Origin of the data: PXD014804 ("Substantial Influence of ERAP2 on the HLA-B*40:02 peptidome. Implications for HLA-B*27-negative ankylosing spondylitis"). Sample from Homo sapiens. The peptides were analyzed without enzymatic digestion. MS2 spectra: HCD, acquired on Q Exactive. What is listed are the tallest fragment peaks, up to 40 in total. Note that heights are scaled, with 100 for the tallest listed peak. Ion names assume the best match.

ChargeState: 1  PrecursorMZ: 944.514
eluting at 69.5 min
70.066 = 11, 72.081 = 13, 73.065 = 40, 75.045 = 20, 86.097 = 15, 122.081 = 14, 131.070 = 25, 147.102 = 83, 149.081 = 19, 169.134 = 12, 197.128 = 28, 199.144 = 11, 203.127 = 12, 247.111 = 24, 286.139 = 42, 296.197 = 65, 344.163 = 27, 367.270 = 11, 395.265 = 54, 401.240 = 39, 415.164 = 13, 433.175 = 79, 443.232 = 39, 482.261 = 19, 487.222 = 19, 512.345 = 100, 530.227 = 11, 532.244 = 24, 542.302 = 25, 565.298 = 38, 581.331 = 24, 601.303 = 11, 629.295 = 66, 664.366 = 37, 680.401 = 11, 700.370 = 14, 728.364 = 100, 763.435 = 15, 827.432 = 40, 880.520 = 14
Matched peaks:
512.345	y5
728.364	b7
433.175	b4
629.295	b6
296.197	int PVV
395.265	int PVVV
286.139	b3
827.432	b8
443.232	int VM(+15.99)PV
565.298	b6-CH4SO
664.366	b7-CH4SO
344.163	int VM(+15.99)P
763.435	b8-CH4SO
700.370	a7
72.081	Imm-V
415.164	b4-H2O
70.066	Imm-P
199.144	y2-H2O
530.227	b5
601.303	a6
Candidate peptides:
1) GEVM(+15.99)PVVVV	99%
Modified residues: oxidation on M4 | Formula: C42H73N9O13S | Calculated mass: 943.5049 Da | Bond coverage: 6 of 8 | From protein: U11/U12 small nuclear ribonucleoprotein 25 kDa protein (SNRNP25, Q9BV90) | Protein positions: 50-58 | Species: Homo sapiens